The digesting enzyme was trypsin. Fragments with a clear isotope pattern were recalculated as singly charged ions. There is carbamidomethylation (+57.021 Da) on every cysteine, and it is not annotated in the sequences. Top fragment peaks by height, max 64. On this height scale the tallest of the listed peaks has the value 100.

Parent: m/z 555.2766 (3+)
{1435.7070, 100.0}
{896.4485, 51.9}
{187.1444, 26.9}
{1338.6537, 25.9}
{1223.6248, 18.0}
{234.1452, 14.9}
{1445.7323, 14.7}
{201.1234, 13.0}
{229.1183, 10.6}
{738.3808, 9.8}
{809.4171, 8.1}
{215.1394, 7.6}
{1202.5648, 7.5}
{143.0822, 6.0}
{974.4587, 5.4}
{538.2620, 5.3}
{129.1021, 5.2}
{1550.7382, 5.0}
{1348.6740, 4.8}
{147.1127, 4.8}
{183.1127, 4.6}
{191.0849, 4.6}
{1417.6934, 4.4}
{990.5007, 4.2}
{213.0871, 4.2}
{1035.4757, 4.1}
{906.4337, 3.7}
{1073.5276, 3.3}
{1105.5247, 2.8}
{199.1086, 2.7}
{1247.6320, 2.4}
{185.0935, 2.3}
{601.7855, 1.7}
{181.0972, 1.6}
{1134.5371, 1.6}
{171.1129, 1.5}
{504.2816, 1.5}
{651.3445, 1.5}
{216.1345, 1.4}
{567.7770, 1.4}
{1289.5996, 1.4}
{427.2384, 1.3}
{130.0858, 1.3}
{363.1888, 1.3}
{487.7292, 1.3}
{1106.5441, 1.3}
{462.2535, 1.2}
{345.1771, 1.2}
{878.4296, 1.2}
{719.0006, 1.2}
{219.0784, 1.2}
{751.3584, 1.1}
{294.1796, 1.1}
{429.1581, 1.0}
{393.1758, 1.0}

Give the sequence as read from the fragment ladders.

Precursor m/z 555.2766 at 3+ works out to 1662.808 Da neutral mass.

y ladder, starting at 19.018 for water plus a proton, read from the C-terminus:
y1 147.1127: +128.0949 = K
y2 234.1452: +87.0325 = S
y3 363.1888: +129.0436 = E
y4 462.2535: +99.0647 = V
y? 1223.6248: +761.3713 = a gap (residues unknown)
y? 1338.6537: +115.0289 = D
y? 1435.7070: +97.0533 = P
y? 1550.7382: +115.0312 = D
Mass difference, last y ion to MH+: 113.08 = L/I

Here is the b series, read from the N-terminus and starting from a proton (1.007):
b2 229.1183: +228.1110 = a gap, perhaps D + L/I, or E + V, or M + P
b? 1073.5276: +844.4093 = a gap (residues unknown)
b? 1202.5648: +129.0372 = E

From b 1073.5276, y 1223.6248 and the neutral mass: 632.33 = a gap (residues unknown)

These steps get as far as LDPD<632.33>EVESK, leaving the gaps open. Each L may be isoleucine.

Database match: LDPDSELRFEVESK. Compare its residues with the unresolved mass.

SELRF accounts for the 632.33 gap (calc. 632.328).
Peptide mass: 1662.810 Da (calculated).

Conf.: 99%
Annotation: 1435.7070: y12, 1338.6537: y11, 1223.6248: y10, 234.1452: y2, 201.1234: a2, 229.1183: b2, 1202.5648: b10, 129.1021: y1-H2O, 1550.7382: y13, 147.1127: y1, 1417.6934: y12-H2O, 213.0871: int. DP, 1073.5276: b9, 185.0935: int. DP-CO, 601.7855: b10++, 504.2816: y8++, 216.1345: y2-H2O, 130.0858: y1-NH3, 363.1888: y3, 462.2535: y4, 345.1771: y3-H2O